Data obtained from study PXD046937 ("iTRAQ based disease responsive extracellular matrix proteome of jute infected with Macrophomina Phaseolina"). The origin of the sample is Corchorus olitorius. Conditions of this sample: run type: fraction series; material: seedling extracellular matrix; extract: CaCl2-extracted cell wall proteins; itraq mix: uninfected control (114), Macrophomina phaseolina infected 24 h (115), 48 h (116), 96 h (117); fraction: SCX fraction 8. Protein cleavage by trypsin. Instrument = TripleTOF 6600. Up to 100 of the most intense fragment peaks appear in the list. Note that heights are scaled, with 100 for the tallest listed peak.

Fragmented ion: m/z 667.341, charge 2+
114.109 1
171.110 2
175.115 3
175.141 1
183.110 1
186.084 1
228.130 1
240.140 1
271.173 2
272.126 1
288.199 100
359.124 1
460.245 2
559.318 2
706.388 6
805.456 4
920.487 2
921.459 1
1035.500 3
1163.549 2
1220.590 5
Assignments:
m/z 175.115: y1 +R
m/z 288.199: y2 +I
m/z 460.245: y4 +GD
m/z 559.318: y5 +V
m/z 706.388: y6 +F
m/z 805.456: y7 +V
m/z 920.487: y8 +D
m/z 1035.500: y9 +D
m/z 1163.549: y11 +GA
m/z 1220.590: y12 +G
m/z 171.110: b2 +IG
m/z 228.130: b3 +G
m/z 271.173: y2-NH3
m/z 186.084: internal GGA
m/z 272.126: internal VGD
Matches:
* IGGADDVFVGDIR: 99%
Elemental formula: C58H92N16O20; Theoretical neutral mass: 1332.6674 Da; Source protein: NAD(P)-binding domain-containing protein (COLO4_14783, A0A1R3JQZ3); Taxon: Corchorus olitorius